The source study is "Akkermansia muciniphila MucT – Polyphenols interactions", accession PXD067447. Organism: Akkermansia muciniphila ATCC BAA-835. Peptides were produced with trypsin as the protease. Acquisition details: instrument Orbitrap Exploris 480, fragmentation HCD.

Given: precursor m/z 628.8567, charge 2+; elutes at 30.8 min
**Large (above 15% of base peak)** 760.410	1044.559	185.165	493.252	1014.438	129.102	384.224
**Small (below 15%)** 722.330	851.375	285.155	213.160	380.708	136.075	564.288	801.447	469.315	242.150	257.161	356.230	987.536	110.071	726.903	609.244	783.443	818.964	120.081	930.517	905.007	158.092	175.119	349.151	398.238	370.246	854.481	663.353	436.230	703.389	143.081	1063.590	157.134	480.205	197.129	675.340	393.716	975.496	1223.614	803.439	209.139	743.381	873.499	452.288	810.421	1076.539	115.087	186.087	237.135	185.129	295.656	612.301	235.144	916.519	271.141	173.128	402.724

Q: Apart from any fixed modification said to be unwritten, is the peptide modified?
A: Nope.

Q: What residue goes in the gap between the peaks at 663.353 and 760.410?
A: For a gap of 97.057, the match is proline (P), with residue mass 97.053.

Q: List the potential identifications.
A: VIGGGLPVGAFGGR - strong, 90%

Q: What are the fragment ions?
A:
| m/z | ion |
|---|---|
| 120.081 | imm. F |
| 158.092 | y1-NH3 |
| 175.119 | y1 |
| 185.165 | a2 |
| 197.129 | internal PV |
| 213.160 | b2 |
| 285.155 | internal IGGG |
| 356.230 | a5 |
| 380.708 | y8++ |
| 384.224 | b5 |
| 436.230 | y4 |
| 564.288 | y6 |
| 663.353 | y7 |
| 743.381 | y8-NH3 |
| 760.410 | y8 |
| 873.499 | y9 |
| 930.517 | y10 |
| 987.536 | y11 |
| 1044.559 | y12 |
Apparently also in the isolation window: AAVYELECAMR/2 at m/z 628.30, with b2 143.081, b3 242.150, y4 480.205, y5 609.244, y6 722.330, y7 851.375, y8 1014.438